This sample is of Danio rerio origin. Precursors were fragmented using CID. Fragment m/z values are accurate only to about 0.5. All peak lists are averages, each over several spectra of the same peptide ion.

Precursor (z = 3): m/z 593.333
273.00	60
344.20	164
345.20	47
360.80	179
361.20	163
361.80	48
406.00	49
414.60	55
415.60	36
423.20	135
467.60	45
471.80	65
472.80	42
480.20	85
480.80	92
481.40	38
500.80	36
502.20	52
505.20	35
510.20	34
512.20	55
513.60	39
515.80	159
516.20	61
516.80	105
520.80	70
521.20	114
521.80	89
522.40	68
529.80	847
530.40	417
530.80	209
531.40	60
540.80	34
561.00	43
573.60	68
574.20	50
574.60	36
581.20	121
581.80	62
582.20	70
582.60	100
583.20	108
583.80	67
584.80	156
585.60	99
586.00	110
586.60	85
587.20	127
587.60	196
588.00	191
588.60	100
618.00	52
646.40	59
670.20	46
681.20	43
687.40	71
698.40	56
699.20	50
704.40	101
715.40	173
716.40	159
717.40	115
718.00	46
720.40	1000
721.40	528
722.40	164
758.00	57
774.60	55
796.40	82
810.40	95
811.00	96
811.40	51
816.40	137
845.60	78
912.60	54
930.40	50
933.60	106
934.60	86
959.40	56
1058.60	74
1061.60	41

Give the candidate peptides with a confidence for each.
#1 ASGKPYLQNVPLSYLK 0.99

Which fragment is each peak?
720.40 y6 | 529.80 b10²⁺ | 721.40 y6 M+1 | 588.00 y10²⁺ | 360.80 y6²⁺ | 344.20 b4 | 816.40 b15²⁺ | 933.60 y8 | 810.40 y14²⁺ | 480.20 b9²⁺ | 1058.60 b10 | 718.00 y12²⁺ | 1061.60 y9 | 510.20 y4

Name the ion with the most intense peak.
The m/z 720.40 peak is y6, meaning the last 6 residues (PLSYLK), charge 1+.